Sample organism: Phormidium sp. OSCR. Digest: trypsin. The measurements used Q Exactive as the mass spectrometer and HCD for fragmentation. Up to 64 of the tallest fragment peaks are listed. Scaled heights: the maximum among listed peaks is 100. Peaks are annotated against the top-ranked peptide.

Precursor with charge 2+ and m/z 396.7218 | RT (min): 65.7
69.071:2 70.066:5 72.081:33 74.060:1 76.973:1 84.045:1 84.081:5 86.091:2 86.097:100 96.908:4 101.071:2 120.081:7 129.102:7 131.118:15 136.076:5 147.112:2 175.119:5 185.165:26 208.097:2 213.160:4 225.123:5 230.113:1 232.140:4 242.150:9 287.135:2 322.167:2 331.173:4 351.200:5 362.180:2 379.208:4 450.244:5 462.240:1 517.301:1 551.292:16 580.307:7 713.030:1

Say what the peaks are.
175.119 is y1 +R | 232.140 is y2 +G | 379.208 is y3 +F | 450.244 is y4 +A | 551.292 is y5 +T | 242.150 is b2 +IQ | 362.180 is y3-NH3 | 331.173 is y6-H2O++ | 225.123 is b2-NH3 | 230.113 is QT internal | 74.060 is T immonium | 84.045 is Q-NH3 immonium | 86.097 is L/I immonium | 101.071 is Q immonium | 120.081 is F immonium

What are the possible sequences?
IQTAFGR (99%)

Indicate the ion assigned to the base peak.
The ion observed at m/z 86.097 is L/I immonium. It represents the immonium ion of leucine or isoleucine.